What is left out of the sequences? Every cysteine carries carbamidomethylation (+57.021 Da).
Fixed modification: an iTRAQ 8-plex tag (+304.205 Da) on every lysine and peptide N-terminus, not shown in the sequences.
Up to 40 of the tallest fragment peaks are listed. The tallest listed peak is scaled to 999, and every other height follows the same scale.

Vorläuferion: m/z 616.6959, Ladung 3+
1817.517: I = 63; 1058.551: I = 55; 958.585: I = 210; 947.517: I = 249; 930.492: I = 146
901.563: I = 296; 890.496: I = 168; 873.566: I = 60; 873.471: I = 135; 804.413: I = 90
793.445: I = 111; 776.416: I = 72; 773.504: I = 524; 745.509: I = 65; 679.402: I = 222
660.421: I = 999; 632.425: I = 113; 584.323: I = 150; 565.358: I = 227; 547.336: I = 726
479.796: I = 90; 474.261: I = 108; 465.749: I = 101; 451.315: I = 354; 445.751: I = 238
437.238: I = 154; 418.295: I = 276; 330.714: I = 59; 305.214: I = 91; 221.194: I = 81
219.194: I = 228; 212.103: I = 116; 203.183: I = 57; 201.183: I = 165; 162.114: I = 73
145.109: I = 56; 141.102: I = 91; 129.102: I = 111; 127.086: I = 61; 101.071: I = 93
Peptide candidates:
* IELLQGPNNNK (0.99)
Theoretical neutral mass: 1847.0726 Da
Explained intensity: 81%
Measured neutral mass: 1847.066 Da
Fragment ions: immonium Q at 101.07, int(PN) at 212.10, tag ion at 305.21, b1 at 418.30, y5-NH3++ at 437.24, y5++ at 445.75, y1 at 451.32, y6-NH3++ at 465.75, y6++ at 474.26, b2 at 547.34, y2 at 565.36, a3 at 632.43, b3 at 660.42, y3 at 679.40, a4 at 745.51, b4 at 773.50, y4-NH3 at 776.42, y4 at 793.45, y5-NH3 at 873.47, a5 at 873.57, y5 at 890.50, b5 at 901.56, y6-NH3 at 930.49, y6 at 947.52, b6 at 958.59, y7-NH3 at 1058.55

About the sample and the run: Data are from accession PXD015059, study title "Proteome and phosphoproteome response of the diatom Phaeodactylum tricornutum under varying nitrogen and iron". Origin (species): Phaeodactylum tricornutum. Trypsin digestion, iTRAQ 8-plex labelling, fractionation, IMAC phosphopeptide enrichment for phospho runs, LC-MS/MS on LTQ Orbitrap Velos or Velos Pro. The sample: material: cells; fraction: fraction 1. Mass spectrometer: LTQ Orbitrap Velos.